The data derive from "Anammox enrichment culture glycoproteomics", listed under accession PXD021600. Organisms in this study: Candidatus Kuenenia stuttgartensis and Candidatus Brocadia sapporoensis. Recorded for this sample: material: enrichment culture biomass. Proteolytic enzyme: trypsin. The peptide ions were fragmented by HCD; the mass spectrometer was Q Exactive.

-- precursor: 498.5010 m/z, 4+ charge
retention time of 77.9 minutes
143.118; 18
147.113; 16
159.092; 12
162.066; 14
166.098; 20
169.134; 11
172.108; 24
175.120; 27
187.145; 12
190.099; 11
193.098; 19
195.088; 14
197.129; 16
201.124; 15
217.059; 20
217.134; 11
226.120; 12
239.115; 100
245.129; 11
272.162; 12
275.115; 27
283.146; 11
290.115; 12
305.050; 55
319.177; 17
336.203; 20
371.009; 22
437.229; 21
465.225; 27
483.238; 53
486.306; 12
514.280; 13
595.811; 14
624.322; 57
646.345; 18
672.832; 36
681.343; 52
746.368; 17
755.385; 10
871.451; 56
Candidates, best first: {"HTPFFNGYRPQFYFR(me)": 0.75, "other": 0.25}
Precursor neutral mass: 1989.975 Da
Fragment ions:
172.11: y1-NH3
217.13: internal PF-CO
226.12: internal PQ
239.12: b2
245.13: internal PF
319.18: y2-NH3
336.20: y2
465.23: b4-H2O
483.24: b4
514.28: y7²⁺
595.81: y8²⁺
624.32: y9²⁺
672.83: y10-NH3²⁺
681.34: y10²⁺
746.37: y11-NH3²⁺
871.45: y6